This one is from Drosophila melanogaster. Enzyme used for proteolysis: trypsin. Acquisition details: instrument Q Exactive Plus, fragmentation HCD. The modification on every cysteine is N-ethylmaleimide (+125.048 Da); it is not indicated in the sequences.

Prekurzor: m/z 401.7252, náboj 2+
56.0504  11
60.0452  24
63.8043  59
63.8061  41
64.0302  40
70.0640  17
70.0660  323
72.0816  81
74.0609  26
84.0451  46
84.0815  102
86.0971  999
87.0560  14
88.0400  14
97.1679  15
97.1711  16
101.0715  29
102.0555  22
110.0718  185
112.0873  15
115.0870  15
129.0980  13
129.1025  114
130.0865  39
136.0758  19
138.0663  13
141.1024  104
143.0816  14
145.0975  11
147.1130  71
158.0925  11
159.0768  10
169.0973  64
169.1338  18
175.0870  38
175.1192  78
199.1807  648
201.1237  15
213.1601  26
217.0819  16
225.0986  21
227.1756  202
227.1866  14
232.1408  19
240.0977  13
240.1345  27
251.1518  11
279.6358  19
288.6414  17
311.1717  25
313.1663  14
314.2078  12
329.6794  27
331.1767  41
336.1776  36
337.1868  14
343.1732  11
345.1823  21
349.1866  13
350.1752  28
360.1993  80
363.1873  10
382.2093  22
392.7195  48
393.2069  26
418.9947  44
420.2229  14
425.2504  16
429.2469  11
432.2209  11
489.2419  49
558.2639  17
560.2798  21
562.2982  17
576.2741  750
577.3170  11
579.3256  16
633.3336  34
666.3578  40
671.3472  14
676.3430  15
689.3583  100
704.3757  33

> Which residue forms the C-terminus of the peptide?
It is arginine (R).

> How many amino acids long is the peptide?
7 residues.

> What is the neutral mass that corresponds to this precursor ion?
801.436 Da, obtained as 2 × (m/z − 1.00728).

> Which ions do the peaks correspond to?
  86.0971 L/I immonium
  576.2741 y5
  199.1807 a2
  227.1756 b2
  689.3583 y6
  360.1993 y3
  175.1192 y1
  489.2419 y4
  392.7195 parent-H2O²⁺
  84.0451 E-H2O immonium
  336.1776 y6-H2O²⁺
  101.0715 Q immonium
  60.0452 S immonium
  102.0555 E immonium
  345.1823 y6²⁺
  232.1408 y2
  279.6358 y5-H2O²⁺
  558.2639 y5-H2O
  288.6414 y5²⁺
  217.0819 int SE
  112.0873 R-NH3 immonium
  201.1237 int LS
  671.3472 y6-H2O
  314.2078 b3
  158.0925 y1-NH3
  343.1732 y3-NH3

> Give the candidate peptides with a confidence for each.
1. LLSEQGR: 0.99

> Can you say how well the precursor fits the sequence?
The error is +1.7 ppm relative to the theoretical m/z of 401.7245.

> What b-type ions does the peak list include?
b2 and b3.